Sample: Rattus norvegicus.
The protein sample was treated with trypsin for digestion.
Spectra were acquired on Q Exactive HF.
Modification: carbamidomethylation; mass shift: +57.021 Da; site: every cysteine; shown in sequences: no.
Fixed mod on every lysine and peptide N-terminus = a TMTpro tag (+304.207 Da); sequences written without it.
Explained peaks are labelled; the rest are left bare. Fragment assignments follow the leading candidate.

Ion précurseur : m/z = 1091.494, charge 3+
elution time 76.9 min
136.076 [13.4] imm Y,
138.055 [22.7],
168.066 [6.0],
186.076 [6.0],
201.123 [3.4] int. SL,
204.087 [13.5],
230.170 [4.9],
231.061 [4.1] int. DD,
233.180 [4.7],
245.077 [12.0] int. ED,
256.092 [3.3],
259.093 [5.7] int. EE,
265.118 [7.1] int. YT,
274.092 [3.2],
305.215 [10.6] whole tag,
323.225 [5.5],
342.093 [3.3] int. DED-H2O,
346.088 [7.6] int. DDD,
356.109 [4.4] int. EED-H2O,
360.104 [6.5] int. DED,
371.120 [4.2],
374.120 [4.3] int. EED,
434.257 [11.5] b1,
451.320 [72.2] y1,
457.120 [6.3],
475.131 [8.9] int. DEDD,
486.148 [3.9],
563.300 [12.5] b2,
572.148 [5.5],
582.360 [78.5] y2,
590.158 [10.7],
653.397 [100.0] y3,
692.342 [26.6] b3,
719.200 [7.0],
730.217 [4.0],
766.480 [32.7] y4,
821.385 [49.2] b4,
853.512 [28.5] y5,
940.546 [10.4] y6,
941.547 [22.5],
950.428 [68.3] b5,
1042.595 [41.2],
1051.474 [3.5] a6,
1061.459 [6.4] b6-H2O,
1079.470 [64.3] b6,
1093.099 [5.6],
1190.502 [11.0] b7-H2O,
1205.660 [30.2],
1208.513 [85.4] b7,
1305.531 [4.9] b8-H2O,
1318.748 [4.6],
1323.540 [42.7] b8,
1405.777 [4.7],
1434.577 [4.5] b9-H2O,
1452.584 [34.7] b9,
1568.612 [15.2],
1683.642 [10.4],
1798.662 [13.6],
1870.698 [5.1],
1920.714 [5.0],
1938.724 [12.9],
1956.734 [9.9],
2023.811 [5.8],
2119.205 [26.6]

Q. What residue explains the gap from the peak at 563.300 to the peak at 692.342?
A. The interval measures 129.042 and matches glutamate (E), residue mass 129.043.

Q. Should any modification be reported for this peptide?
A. Modifications to report: none.

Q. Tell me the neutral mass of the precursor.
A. First m/z − 1.00728, then × 3: 3271.460 Da.

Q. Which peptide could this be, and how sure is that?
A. EEEEEEEDEDDDASLYTSSLAMK 0.99

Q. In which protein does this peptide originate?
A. Phosphatase and actin regulator 1 (Phactr1, P62024), residues 395 to 417.